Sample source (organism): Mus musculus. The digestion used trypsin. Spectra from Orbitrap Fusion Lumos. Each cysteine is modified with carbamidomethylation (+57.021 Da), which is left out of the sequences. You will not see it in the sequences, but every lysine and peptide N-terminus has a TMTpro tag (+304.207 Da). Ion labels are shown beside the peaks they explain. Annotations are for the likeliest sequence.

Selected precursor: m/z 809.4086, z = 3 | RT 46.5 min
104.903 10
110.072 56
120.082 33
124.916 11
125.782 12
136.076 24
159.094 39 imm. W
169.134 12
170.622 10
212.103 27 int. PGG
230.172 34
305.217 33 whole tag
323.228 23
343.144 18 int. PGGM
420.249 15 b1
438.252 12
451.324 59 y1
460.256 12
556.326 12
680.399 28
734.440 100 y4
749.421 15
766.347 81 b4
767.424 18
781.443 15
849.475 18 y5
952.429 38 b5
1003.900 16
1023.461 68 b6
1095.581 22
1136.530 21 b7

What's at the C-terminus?
K, lysine.

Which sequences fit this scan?
DCGEWAIPGGMVDPGEK, 99%